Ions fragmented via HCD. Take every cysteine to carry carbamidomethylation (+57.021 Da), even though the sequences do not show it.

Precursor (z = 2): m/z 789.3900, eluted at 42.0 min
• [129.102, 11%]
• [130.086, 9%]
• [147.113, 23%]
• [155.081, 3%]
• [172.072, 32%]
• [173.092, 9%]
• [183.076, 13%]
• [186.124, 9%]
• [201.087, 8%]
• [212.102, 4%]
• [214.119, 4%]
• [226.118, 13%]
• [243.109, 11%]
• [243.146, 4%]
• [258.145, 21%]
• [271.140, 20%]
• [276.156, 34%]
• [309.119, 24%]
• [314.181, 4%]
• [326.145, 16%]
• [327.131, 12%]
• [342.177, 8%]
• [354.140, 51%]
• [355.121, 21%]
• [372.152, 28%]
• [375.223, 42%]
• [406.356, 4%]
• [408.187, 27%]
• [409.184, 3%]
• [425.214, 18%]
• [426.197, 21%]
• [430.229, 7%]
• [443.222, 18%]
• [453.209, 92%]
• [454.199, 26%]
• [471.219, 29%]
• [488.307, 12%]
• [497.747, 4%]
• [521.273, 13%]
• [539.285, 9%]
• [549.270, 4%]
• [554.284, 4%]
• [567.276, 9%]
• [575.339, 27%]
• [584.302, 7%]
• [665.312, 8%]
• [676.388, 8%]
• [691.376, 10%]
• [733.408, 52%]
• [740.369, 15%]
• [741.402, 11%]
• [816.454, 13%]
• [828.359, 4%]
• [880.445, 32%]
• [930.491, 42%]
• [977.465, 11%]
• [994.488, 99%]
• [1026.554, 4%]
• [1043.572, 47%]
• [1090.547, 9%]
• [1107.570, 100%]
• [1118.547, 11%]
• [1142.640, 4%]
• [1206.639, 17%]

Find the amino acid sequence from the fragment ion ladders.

Converting the precursor at m/z 789.3900 (2+) to neutral mass gives 1576.765 Da.

We read the y series from the C-terminus, starting from water plus a proton (19.018):
y1 147.113: +128.095 = K
y2 276.156: +129.043 = E
y3 375.223: +99.067 = V
y4 488.307: +113.084 = L/I
y5 575.339: +87.032 = S
y6 676.388: +101.049 = T
y7 733.408: +57.020 = G
y8 880.445: +147.037 = M(+15.99)
y9 994.488: +114.043 = N
y10 1107.570: +113.082 = L/I
y11 1206.639: +99.069 = V
What remains between the final y ion and the whole peptide (MH+)? 371.13 = residues left unassigned

b ions: N-terminus first, starting mass one proton (1.007):
b2 201.087: +200.080 = tentatively A + E, order unknown
b4 372.152: +171.065 = tentatively G + N, order unknown
b5 471.219: +99.067 = V
b6 584.302: +113.083 = L/I

The steps fix <gap 200.080><gap 171.065>VLNM(ox)GTSLVEK, where a mass stands for residues that they leave open. Each L may be isoleucine.

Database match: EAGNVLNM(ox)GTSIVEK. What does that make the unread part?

- EA: calculated 200.080, observed 200.080
- GN: calculated 171.064, observed 171.065
Calculated mass 1576.777 Da; observed 1576.765 Da.

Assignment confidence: 0.90
Marked peaks: y1 (147.113), y2 (276.156), y3 (375.223), y4 (488.307), y5 (575.339), y6 (676.388), y7 (733.408), y8 (880.445), y9 (994.488), y9++ (497.747), y10 (1107.570), y10++ (554.284), y11 (1206.639), b2 (201.087), b4 (372.152), b5 (471.219), b6 (584.302), y1-H2O (129.102), y1-NH3 (130.086), y2-H2O (258.145), y9-CH4SO (930.491), y9-NH3 (977.465), y10-CH4SO (1043.572), y10-NH3 (1090.547), y11-CH4SO (1142.640), b2-H2O (183.076), b4-H2O (354.140), b4-NH3 (355.121), b5-H2O (453.209), b6-NH3 (567.276), b8-NH3 (828.359), a2 (173.092), a5 (443.222), internal-GN (172.072), internal-NV-CO (186.124), internal-NV (214.119), internal-AGN (243.109), internal-GNV (271.140), internal-AGNV (342.177)